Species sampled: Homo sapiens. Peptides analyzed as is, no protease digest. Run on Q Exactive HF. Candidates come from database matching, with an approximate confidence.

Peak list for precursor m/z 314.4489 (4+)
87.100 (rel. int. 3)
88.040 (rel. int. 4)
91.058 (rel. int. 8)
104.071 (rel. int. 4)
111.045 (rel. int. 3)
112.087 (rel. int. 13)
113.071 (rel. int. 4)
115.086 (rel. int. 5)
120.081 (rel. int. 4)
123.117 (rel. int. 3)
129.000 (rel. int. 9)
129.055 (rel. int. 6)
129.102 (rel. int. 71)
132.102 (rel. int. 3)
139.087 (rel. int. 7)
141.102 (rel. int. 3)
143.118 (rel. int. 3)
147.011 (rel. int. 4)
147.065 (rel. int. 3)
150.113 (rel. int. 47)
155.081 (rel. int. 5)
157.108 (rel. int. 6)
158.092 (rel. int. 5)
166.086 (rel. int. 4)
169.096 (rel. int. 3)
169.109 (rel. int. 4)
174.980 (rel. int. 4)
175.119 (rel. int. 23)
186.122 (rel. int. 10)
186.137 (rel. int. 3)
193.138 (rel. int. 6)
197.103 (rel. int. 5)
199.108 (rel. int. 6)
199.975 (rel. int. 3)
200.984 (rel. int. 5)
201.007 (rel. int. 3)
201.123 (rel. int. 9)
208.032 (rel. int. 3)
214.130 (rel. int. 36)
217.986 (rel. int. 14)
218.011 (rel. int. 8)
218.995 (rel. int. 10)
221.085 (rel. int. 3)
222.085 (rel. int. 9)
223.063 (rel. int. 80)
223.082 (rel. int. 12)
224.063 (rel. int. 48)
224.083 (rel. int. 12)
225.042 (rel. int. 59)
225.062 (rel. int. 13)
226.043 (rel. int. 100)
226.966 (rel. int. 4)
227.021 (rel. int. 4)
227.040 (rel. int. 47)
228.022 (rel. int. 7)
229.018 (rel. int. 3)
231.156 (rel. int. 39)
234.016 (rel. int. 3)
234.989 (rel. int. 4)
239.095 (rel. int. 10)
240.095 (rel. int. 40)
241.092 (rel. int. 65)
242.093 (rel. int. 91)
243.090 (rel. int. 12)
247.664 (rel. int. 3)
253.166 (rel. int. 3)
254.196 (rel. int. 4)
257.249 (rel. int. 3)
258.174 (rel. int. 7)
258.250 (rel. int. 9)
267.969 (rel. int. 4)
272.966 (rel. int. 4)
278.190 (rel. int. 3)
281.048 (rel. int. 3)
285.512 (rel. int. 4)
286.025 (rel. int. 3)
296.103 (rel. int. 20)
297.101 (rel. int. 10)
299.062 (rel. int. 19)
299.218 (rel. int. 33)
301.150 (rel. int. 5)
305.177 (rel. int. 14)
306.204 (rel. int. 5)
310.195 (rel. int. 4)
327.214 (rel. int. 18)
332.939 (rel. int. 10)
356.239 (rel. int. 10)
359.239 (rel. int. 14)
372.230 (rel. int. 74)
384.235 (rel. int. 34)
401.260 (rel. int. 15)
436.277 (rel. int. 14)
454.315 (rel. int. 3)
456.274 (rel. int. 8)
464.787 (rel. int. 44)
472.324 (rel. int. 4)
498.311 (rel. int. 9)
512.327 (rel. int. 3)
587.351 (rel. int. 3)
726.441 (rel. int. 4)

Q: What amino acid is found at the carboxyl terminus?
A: The residue is arginine (R).

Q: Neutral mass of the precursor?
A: That works out to 1253.766 Da: (m/z − 1.00728) × 4.

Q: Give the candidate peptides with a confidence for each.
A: {"RGIGKDIRALR": "near certain"}

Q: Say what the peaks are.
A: {"175.119": "y1 +R", "359.239": "y3 +AL", "258.174": "y4^2 +R", "372.230": "y6^2 +DI", "436.277": "y7^2 +K", "464.787": "y8^2 +G", "310.195": "y8^3", "214.130": "b2 +RG", "327.214": "b3 +I", "384.235": "b4 +G", "512.327": "b5 +K", "157.108": "y1-H2O", "158.092": "y1-NH3", "498.311": "y4-NH3", "306.204": "y5-NH3^2", "456.274": "y8-NH3^2", "197.103": "b2-NH3", "247.664": "b5-H2O^2", "305.177": "b6-H2O^2", "186.137": "a2", "299.218": "a3", "356.239": "a4", "301.150": "GKD internal", "454.315": "IRAL internal", "88.040": "immonium D", "112.087": "immonium R-NH3"}

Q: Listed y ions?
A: y1, y3, y4, y6, y7 and y8.

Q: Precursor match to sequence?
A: Calc. m/z 314.4493, error -1.2 ppm.